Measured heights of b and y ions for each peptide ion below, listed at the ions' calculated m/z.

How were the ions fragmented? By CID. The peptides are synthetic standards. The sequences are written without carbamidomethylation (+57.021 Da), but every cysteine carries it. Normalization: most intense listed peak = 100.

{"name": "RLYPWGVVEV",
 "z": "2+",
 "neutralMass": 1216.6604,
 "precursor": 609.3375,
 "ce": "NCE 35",
 "mz": [247.129,270.192,346.197,387.208,433.256,436.742,445.266,486.277,502.287,530.309,550.798,688.366,716.388,773.409,785.419,872.478,948.483,971.546,1100.589],
 "rel_int": [11,2,22,1,27,10,1,40,4,1,100,1,9,5,22,70,2,46,8],
 "ion": ["y2","b2","y3","b6^2","b3","b7^2","y4","b8^2","y5","b4","b9^2","y6","b5","b6","y7","b7","y8","b8","b9"]}

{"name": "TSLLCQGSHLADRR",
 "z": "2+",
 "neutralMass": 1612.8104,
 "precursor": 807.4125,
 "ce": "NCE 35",
 "mz": [302.171,331.220,415.255,446.247,456.244,492.732,517.284,520.273,549.274,575.286,600.289,630.368,642.306,656.831,703.344,713.373,720.357,756.889,760.366,767.427,847.398,854.459,911.481,984.457,1039.539,1097.541,1168.578,1199.570,1283.605,1312.654,1439.706],
 "rel_int": [3,39,4,2,4,1,2,3,4,3,3,1,4,3,6,6,9,7,3,17,3,3,3,9,3,13,6,1,100,1,13],
 "ion": ["b3","y2","b4","y3","y8^2","b9^2","y4","y9^2","b10^2","b5","y10^2","y5","b12^2","y11^2","b6","y12^2","b13^2","y13^2","b7","y6","b8","y7","y8","b9","y9","b10","b11","y10","b12","y11","b13"]}

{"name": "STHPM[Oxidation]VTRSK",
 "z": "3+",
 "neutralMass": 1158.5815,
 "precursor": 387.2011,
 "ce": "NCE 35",
 "mz": [147.113,189.087,212.103,234.145,246.150,285.621,295.685,326.146,335.155,369.202,390.246,417.729,423.199,463.729,486.258,491.294,507.245,536.782,570.234,590.362,669.302,737.397,770.350,834.450],
 "rel_int": [1,12,1,1,2,2,1,11,1,7,1,89,2,4,100,7,5,10,2,5,1,2,1,1],
 "ion": ["y1","b2","b4^2","y2","y4^2","b5^2","y5^2","b3","b6^2","y6^2","y3","y7^2","b4","b8^2","y8^2","y4","b9^2","y9^2","b5","y5","b6","y6","b7","y7"]}

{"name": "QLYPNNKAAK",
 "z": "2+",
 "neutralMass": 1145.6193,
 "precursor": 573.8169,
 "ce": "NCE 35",
 "mz": [218.150,242.150,266.166,289.187,323.188,371.714,405.213,417.282,453.246,500.764,531.325,616.309,645.368,730.352,742.421,858.447,905.484,929.484,1000.521,1018.568],
 "rel_int": [5,15,2,7,5,57,26,28,36,100,27,18,23,12,75,2,43,1,76,26],
 "ion": ["y2","b2","y5^2","y3","y6^2","y7^2","b3","y4","y8^2","b9^2","y5","b5","y6","b6","y7","b7","y8","b8","b9","y9"]}

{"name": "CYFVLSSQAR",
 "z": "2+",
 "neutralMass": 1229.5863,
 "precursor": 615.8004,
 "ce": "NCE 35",
 "mz": [175.119,246.156,324.101,331.185,374.215,454.253,461.247,471.170,548.279,570.238,661.363,683.322,760.431,770.354,857.386,907.500,985.445,1056.482,1070.563],
 "rel_int": [1,7,24,1,9,4,29,68,82,46,100,30,58,11,2,68,6,4,1],
 "ion": ["y1","y2","b2","y6^2","y3","y8^2","y4","b3","y5","b4","y6","b5","y7","b6","b7","y8","b8","b9","y9"]}

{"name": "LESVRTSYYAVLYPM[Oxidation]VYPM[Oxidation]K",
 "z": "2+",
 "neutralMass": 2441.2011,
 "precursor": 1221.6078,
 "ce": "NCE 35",
 "mz": [391.201,554.264,585.336,635.327,653.333,672.341,686.383,773.401,773.415,800.368,821.927,835.404,895.445,897.421,929.444,936.479,1007.494,1026.511,1057.028,1060.484,1099.542,1100.544,1170.579,1173.568,1269.647,1272.637,1343.674,1382.731,1506.737,1545.795,1642.848,1669.800,1756.833,1789.883,1857.880,1888.951],
 "rel_int": [11,8,2,1,3,1,1,3,3,1,1,2,1,39,1,4,2,1,1,22,7,17,14,15,24,5,4,43,1,100,1,1,1,3,1,8],
 "ion": ["y3","y4","b5","b11^2","y5","y11^2","b6","b13^2","b7","y6","b14^2","y13^2","b15^2","y7","y15^2","b8","y16^2","b17^2","y17^2","y8","b9","y18^2","b10","y9","b11","y10","y11","b12","y12","b13","b14","y13","y14","b15","y15","b16"]}

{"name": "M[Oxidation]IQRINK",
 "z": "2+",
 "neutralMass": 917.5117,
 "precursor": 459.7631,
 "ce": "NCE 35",
 "mz": [147.113,261.127,261.156,273.147,374.240,386.710,389.185,530.341,545.286,658.370,658.399,771.484,772.413],
 "rel_int": [20,33,33,12,33,31,18,31,23,100,100,26,53],
 "ion": ["y1","b2","y2","b4^2","y3","b6^2","b3","y4","b4","b5","y5","y6","b6"]}